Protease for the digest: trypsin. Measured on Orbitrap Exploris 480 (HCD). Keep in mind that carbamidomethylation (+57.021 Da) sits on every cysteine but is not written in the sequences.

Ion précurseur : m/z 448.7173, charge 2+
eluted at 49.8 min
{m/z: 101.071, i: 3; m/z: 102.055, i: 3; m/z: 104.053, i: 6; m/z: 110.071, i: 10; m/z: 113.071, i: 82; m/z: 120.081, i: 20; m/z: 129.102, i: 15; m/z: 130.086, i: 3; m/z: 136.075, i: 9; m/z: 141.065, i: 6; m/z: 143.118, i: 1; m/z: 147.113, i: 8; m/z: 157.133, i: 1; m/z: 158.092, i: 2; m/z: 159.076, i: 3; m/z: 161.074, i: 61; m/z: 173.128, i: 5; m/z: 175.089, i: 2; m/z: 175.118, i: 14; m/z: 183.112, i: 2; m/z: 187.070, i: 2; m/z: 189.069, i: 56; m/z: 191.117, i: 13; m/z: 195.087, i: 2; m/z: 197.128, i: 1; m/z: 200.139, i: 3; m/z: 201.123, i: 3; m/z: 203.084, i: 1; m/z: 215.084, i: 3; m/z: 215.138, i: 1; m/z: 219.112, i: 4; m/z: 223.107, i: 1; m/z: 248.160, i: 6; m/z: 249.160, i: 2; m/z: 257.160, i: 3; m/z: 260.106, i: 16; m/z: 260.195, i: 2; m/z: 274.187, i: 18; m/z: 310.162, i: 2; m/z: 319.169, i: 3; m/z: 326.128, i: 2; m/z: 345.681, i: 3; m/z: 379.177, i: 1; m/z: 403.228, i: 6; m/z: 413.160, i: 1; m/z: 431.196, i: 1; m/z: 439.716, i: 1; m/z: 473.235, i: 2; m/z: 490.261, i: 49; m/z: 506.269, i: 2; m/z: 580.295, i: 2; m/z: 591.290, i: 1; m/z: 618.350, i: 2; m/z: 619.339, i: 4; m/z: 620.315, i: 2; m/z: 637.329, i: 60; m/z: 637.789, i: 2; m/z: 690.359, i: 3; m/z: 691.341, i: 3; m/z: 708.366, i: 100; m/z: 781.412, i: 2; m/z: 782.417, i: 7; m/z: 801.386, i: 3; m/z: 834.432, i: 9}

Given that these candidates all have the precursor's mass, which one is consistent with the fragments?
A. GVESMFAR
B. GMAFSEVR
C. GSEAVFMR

Best fit: B
How many b and y ions match? 1 for A, 9 for B and 1 for C.

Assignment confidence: very high
Ion assignments: 102.055 E immonium | 104.053 M immonium | 120.081 F immonium | 158.092 y1-NH3 | 161.074 a2 | 175.089 MA-CO internal | 175.118 y1 | 189.069 b2 | 191.117 AF-CO internal | 203.084 MA internal | 219.112 AF internal | 257.160 y2-NH3 | 260.106 b3 | 274.187 y2 | 310.162 y5-H2O++ | 319.169 y5++ | 345.681 y6-H2O++ | 403.228 y3 | 439.716 precursor-H2O++ | 473.235 y4-NH3 | 490.261 y4 | 637.329 y5 | 690.359 y6-H2O | 691.341 y6-NH3 | 708.366 y6